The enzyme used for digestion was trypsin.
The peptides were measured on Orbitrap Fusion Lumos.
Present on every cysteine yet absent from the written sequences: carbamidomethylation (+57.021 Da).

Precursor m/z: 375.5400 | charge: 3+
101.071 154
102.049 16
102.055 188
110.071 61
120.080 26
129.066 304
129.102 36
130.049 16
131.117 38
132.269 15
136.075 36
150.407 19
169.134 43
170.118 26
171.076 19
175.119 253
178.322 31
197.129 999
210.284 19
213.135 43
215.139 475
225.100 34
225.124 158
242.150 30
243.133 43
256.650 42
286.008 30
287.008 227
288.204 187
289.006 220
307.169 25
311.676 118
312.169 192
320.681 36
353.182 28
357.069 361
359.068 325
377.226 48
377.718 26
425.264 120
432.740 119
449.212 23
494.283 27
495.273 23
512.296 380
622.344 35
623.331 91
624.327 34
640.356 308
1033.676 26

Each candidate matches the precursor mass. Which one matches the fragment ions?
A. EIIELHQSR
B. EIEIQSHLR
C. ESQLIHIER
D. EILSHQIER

Result: B, EIEIQSHLR. The counts of b and y ions that match are 4 for A, 10 for B, 1 for C and 2 for D.

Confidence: high, 99%
What each peak is: 215.139 is a2; 512.296 is y4; 640.356 is y5; 175.119 is y1; 312.169 is y5-17(2+); 102.055 is a1; 288.204 is y2; 225.124 is b2-18; 101.071 is Imm-Q; 425.264 is y3; 432.740 is y7-18(2+); 311.676 is y5-18(2+); 623.331 is y5-17; 110.071 is Imm-H; 377.226 is y6(2+); 213.135 is y3(2+); 243.133 is b2; 256.650 is y4(2+); 320.681 is y5(2+); 622.344 is y5-18; 225.100 is internal SH; 242.150 is internal IQ; 494.283 is y4-18; 495.273 is y4-17